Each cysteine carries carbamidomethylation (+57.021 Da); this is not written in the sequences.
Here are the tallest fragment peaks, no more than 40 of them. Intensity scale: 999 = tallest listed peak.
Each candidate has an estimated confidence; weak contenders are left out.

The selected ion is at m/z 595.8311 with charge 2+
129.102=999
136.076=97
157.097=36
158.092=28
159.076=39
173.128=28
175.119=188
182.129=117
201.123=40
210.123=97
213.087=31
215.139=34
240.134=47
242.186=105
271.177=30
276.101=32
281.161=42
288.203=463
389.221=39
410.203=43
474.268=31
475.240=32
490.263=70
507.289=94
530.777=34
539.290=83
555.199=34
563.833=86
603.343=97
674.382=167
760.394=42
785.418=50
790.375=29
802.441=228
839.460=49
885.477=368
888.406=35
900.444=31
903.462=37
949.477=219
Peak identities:
ion	m/z
y2	288.203
y8-CH4SO	885.477
y7	802.441
y8	949.477
y1	175.119
y6	674.382
b2	242.186
y5	603.343
y9-CH4SO++	507.289
p-CH4SO++	563.833
y9++	539.290
y4	490.263
y7-NH3	785.418
b8-CH4SO	839.460
internal LS	201.123
b3	389.221
b8	903.462
y9-NH3++	530.777
y8++	475.240
internal M(ox)Q	276.101
y2-NH3	271.177
y1-NH3	158.092
internal LS-CO	173.128
Proposed sequence: LKM(ox)QALSDLR (confident)
Mass error: -1.0 ppm
Bonds covered: 8 of 9
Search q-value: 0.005
Protein: Non-muscle myosin II heavy chain (Q8SWQ7)
Protein positions: 1331-1340
Precursor neutral mass: 1189.648 Da
Residues whose order the peaks leave open: S7-D8

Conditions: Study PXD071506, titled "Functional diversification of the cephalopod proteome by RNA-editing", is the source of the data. Species in the dataset: Homo sapiens and Doryteuthis pealeii. For digestion, trypsin was used. MS/MS on Orbitrap Exploris 480, fragmentation by HCD.